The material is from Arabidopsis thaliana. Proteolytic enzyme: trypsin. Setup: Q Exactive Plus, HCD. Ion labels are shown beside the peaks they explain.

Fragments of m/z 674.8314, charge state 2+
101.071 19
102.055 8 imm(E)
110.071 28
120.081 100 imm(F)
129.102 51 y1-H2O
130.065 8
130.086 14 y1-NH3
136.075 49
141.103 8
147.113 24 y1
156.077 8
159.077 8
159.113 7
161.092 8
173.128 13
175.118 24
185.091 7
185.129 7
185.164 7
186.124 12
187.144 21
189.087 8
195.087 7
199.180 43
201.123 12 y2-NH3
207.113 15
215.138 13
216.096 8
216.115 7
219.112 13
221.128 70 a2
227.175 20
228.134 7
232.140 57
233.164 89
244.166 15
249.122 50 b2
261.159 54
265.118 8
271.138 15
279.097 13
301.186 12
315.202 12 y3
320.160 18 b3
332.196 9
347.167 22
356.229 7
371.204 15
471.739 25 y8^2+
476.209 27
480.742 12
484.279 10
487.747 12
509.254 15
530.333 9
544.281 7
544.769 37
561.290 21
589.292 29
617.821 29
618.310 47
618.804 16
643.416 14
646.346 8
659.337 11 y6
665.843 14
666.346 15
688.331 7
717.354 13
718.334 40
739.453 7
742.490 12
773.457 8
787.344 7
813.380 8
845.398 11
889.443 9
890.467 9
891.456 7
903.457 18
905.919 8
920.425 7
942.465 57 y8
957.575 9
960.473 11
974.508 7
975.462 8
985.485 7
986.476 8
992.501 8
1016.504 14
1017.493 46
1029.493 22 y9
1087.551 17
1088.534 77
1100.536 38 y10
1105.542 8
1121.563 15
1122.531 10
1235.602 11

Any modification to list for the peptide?
Modifications to report: none.

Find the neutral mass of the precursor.
1347.648 Da, which is the difference m/z − 1.00728 multiplied by 2.

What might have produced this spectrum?
* TFASPWTNEPAK: very strong

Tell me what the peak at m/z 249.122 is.
That peak, m/z 249.122, is b2: the first 2 residues (TF), charge 1+.

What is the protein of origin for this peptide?
Probable NOT transcription complex subunit VIP2 (VIP2, Q9FPW4), residues 486 to 497 (other genes whose proteins hold it: 1).

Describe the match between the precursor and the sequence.
Calculated m/z: 674.8302; error: +1.7 ppm.